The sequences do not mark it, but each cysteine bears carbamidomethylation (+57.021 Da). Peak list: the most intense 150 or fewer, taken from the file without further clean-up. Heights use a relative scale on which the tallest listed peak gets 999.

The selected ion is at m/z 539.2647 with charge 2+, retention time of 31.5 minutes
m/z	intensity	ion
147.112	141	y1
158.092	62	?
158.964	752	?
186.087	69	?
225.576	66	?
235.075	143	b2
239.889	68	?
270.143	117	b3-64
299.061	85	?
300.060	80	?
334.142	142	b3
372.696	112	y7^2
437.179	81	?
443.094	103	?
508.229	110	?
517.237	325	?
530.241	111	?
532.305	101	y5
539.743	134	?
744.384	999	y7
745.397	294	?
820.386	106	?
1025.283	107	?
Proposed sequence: M[Oxidation]SVPDAEGKK
Chance of being right: 90%
Could also be: none in contention
Elemental formula: C44H76N12O17S | Monoisotopic mass: 1076.5172 Da | Precursor error: -2.2 ppm | Intensity explained: 41% | Backbone bonds with an ion: 4 of 9 | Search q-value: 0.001 | Protein's organism: Bdellovibrio bacteriovorus | Residues whose order the peaks leave open: M1-S2, P4-D5, A6-K9

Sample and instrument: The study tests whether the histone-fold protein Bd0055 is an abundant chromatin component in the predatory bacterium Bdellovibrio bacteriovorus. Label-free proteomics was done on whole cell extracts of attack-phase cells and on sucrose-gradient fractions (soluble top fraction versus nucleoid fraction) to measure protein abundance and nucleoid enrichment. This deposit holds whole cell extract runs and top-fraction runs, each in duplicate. Experimental condition: organism: Bdellovibrio bacteriovorus; material: cells; extract: whole cell extract; method: Q Exactive, HCD, 120 min gradient. The digest was prepared with trypsin. MS2 fragmentation method: HCD.